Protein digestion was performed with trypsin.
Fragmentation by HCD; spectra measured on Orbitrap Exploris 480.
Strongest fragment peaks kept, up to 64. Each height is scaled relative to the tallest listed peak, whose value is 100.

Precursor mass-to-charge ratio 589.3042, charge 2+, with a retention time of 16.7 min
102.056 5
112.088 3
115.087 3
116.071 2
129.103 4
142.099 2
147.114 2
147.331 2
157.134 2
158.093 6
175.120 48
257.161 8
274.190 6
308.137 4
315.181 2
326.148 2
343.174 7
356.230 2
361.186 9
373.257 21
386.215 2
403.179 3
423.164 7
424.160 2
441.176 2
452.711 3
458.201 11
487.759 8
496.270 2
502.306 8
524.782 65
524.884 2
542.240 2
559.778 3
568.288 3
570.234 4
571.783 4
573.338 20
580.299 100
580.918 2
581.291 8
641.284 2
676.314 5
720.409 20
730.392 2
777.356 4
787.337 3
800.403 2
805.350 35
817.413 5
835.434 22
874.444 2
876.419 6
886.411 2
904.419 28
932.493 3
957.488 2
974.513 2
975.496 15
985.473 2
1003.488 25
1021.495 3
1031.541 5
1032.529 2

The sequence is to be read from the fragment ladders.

At charge 2+, a precursor m/z of 589.3042 gives a neutral mass of 1176.594 Da.

y series, read from the C-terminus, starting from water plus a proton (19.018):
y1 175.120: +156.102 = R
y2 274.190: +99.070 = V
y3 373.257: +99.067 = V
y4 502.306: +129.049 = E
y5 573.338: +71.032 = A
y6 720.409: +147.071 = F
y7 835.434: +115.025 = D
Remaining mass between the last y ion and MH+: 342.17 = a gap consistent with R + W

For the b series, read from the N-terminus and start from a proton (1.007):
b? 343.174: +342.167 = a gap consistent with R + W
b? 458.201: +115.027 = D
b? 676.314: +218.113 = a gap consistent with A + F
b? 805.350: +129.036 = E
b? 904.419: +99.069 = V
b? 1003.488: +99.069 = V
Difference between MH+ less water and the last b ion: 156.10 = R

So far the sequence reads [342.167]DFAEVVR, with masses in place of the unread parts.

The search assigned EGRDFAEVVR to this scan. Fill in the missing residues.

Gap 342.167 -> EGR (342.165)
Calculated mass 1176.589 Da; observed 1176.594 Da.

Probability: 0.99
Peak assignments: {"a1": 102.06, "R-NH3 immonium": 112.09, "y1-NH3": 158.09, "y1": 175.12, "y2-NH3": 257.16, "y2": 274.19, "a3": 315.18, "b3-NH3": 326.15, "b3": 343.17, "y3-NH3": 356.23, "y3": 373.26, "b7++": 403.18, "b4-NH3": 441.18, "b8++": 452.71, "b4": 458.20, "y8-NH3++": 487.76, "y8++": 496.27, "y4": 502.31, "y9++": 524.78, "y5": 573.34, "p-H2O++": 580.30, "b6": 676.31, "y6": 720.41, "a7": 777.36, "b7-H2O": 787.34, "b7": 805.35, "y7": 835.43, "a8": 876.42, "b8-H2O": 886.41, "b8": 904.42, "y8-NH3": 974.51, "a9": 975.50, "b9-H2O": 985.47, "b9": 1003.49}